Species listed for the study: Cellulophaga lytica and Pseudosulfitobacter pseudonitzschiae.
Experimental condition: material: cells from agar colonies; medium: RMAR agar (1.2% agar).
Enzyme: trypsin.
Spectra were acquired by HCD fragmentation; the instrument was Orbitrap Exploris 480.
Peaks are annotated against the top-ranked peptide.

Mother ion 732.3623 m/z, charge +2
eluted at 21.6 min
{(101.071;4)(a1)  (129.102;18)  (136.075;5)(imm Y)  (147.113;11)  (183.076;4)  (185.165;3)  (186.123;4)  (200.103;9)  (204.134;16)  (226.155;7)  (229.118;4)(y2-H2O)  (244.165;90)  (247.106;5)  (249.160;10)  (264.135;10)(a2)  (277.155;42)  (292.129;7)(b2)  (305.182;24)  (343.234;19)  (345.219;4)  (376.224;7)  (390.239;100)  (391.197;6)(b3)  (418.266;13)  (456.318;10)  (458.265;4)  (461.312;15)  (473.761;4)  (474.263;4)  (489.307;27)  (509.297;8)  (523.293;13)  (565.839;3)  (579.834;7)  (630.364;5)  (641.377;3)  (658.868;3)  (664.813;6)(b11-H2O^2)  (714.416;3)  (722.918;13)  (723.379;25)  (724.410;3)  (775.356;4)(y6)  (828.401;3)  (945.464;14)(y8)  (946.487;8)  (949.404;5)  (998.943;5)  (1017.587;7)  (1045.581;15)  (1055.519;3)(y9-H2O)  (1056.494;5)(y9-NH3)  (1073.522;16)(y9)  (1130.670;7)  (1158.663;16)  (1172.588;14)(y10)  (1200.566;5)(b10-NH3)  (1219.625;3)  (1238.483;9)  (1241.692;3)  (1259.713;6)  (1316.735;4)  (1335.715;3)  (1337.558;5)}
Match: QYVQGLRDQEEV
Estimated probability: 0.85
Chemical formula: C62H98N18O23 | Error: +3.3 ppm | Share of listed intensity explained: 14% | Protein: Small ribosomal subunit protein bS21 (rpsU, F0RA40) | Location: 53-64 | Taxon: Cellulophaga lytica | Peptide ends: one end was not made by the enzyme